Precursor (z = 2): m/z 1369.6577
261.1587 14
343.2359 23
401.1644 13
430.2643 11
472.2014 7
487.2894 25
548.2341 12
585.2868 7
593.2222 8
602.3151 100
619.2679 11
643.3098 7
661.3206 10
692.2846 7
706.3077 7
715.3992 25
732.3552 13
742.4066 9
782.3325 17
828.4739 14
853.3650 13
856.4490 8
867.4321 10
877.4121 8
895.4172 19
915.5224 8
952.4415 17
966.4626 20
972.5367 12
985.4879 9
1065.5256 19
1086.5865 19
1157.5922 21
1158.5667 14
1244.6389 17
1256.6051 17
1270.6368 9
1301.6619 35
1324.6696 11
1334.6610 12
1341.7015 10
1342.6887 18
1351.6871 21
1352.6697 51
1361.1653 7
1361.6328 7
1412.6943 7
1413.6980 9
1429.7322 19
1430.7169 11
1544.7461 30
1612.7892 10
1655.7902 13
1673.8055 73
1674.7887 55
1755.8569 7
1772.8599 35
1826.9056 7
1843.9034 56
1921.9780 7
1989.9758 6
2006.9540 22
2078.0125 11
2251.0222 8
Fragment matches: 343.2359 y3 +PVK, 430.2643 y4 +S, 487.2894 y5 +G, 602.3151 y6 +N[Deamidated], 715.3992 y7 +I, 828.4739 y8 +L, 915.5224 y9 +S, 972.5367 y10 +G, 1086.5865 y11 +N, 1244.6389 y13 +SA, 1301.6619 y14 +G, 1429.7322 y15 +Q, 1544.7461 y16 +D, 1673.8055 y17 +E, 1772.8599 y18 +V, 1843.9034 y19 +A, 2006.9540 y20 +Y, 2078.0125 y21 +A, 261.1587 b2 +IF, 661.3206 b6, 732.3552 b7 +A, 895.4172 b8 +Y, 966.4626 b9 +A, 1065.5256 b10 +V, 585.2868 y6-NH3, 1412.6943 y15-NH3, 1655.7902 y17-H2O, 1755.8569 y18-NH3, 1826.9056 y19-NH3, 1989.9758 y20-NH3, 643.3098 b6-H2O, 877.4121 b8-H2O, 1361.1653 prec-NH3²⁺, 401.1644 int(LDGD), 472.2014 int(VEDQ), 1413.6980 y15-NH3 M+1
Sequence: IFLDGDAYAVEDQGSANGSLIN[Deamidated]GSPVK (prob. 99%)
Molecular formula: C119H184N30O44 | Theoretical neutral mass: 2737.3083 Da | Precursor mass error: -2.7 ppm | Share of listed intensity explained: 64% | Cleavages seen: 19 of 26 | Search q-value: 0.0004 | Source protein: FHA domain protein (MXAN_1361, Q1DCK5) | Species: Myxococcus xanthus

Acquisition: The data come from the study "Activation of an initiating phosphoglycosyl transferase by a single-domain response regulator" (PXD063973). The material is from Myxococcus xanthus DK 1622. Sample details: strain: DK1622 background; material: cells. Proteolytic enzyme: trypsin. Precursors were fragmented using HCD; instrument: Orbitrap Exploris 480.